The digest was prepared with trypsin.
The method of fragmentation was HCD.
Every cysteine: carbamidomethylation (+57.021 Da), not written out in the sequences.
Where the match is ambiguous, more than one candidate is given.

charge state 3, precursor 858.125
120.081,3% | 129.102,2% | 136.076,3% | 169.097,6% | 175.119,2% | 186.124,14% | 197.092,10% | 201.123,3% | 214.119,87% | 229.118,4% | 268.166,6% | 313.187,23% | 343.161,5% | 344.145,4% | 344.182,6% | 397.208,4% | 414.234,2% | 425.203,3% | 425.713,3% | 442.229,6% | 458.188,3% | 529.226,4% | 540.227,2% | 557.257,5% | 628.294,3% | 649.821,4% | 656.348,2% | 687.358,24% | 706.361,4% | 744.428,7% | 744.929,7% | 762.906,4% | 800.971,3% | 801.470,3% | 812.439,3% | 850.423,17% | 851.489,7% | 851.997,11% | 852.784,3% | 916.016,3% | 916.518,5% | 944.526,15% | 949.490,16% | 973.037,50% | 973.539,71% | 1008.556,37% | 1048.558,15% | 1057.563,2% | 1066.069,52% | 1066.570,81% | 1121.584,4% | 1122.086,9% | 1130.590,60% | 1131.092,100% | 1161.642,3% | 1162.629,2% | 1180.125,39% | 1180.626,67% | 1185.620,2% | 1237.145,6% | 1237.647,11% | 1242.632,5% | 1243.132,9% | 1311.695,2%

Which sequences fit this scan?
{"VNVEDAGGETLGRLLVVYPWTQR": "near certain, 99%"}

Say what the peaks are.
136.076 [imm(Y)], 175.119 [y1], 186.124 [a2], 197.092 [b2-17], 201.123 [internal VE-28], 214.119 [b2], 229.118 [internal VE], 313.187 [b3], 343.161 [internal NVE], 344.145 [internal VED], 344.182 [y5(2+)], 414.234 [a4], 425.203 [b4-17], 425.713 [y6(2+)], 442.229 [b4], 458.188 [internal NVED], 540.227 [b5-17], 557.257 [b5], 628.294 [b6], 649.821 [b13(2+)], 687.358 [y5], 706.361 [b14(2+)], 744.428 [y12(2+)], 744.929 [y12(2+) iso1], 762.906 [b15(2+)], 800.971 [y13(2+)], 801.470 [y13(2+) iso1], 812.439 [b16(2+)], 850.423 [y6], 851.489 [y14(2+)], 851.997 [y14(2+) iso1], 916.016 [y15(2+)], 916.518 [y15(2+) iso1], 944.526 [y16(2+)], 949.490 [y7], 973.037 [y17(2+)], 973.539 [y17(2+) iso1], 1008.556 [y18(2+)], 1048.558 [y8], 1057.563 [y19-17(2+)], 1066.069 [y19(2+)], 1066.570 [y19(2+) iso1], 1121.584 [y20-18(2+)], 1122.086 [y20-17(2+)], 1130.590 [y20(2+)], 1131.092 [y20(2+) iso1], 1161.642 [y9], 1180.125 [y21(2+)], 1180.626 [y21(2+) iso1], 1237.145 [y22(2+)], 1237.647 [y22(2+) iso1]

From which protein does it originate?
Hemoglobin subunit gamma-2 (HBG2, P69892), residues 19 to 41; the same sequence is also encoded elsewhere (other genes: 1).

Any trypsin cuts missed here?
1, after R13.

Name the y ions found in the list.
y1, y5, y6, y7, y8, y9, y12, y13, y14, y15, y16, y17, y18, y19, y20, y21 and y22.

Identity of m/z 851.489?
Ion y14(2+) is the peak at m/z 851.489: the last 14 residues (TLGRLLVVYPWTQR), charge 2+.